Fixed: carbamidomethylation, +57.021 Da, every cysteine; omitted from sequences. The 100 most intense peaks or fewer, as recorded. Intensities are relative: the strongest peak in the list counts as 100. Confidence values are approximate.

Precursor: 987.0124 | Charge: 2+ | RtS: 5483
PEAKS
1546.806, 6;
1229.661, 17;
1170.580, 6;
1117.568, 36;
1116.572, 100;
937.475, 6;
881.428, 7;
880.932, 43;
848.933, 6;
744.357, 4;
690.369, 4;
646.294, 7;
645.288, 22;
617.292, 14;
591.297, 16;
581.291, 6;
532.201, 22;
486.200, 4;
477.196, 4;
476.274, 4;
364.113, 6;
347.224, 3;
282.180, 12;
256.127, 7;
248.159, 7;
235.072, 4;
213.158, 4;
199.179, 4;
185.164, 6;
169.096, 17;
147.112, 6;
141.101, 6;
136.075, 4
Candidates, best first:
1. VLPASM(+15.99)ELPESIVDEVTK, probability 99%
Elemental formula: C86H145N19O31S; Monoisotopic mass: 1972.0075 Da; Mass error: +1.4 ppm; Intensity explained: 85%; Bond coverage: 11 of 17; Protein match: peptidylprolyl isomerase (PANT1444_LOCUS20519, A0A7S0I4M1); Organism: Phaeocystis antarctica
Peaks accounted for:
m/z 141.101: internal PA-28
m/z 147.112: y1
m/z 169.096: internal PA
m/z 185.164: a2
m/z 213.158: b2
m/z 235.072: internal SM(+15.99)
m/z 248.159: y2
m/z 256.127: internal PAS
m/z 282.180: internal LPA
m/z 347.224: y3
m/z 364.113: internal SM(+15.99)E
m/z 476.274: y4
m/z 591.297: y5
m/z 645.288: internal PASM(+15.99)EL
m/z 646.294: internal PASM(+15.99)EL iso1
m/z 690.369: y6
m/z 744.357: b7
m/z 848.933: y16-64(2+)
m/z 880.932: y16(2+)
m/z 881.428: y16(2+) iso1
m/z 937.475: y17(2+)
m/z 1116.572: y10
m/z 1117.568: y10 iso1
m/z 1170.580: b11
m/z 1229.661: y11

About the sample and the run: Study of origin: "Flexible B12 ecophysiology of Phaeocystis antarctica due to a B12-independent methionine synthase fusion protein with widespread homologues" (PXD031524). Source species: Phaeocystis antarctica. Proteins were digested with trypsin. Data acquired on Q Exactive.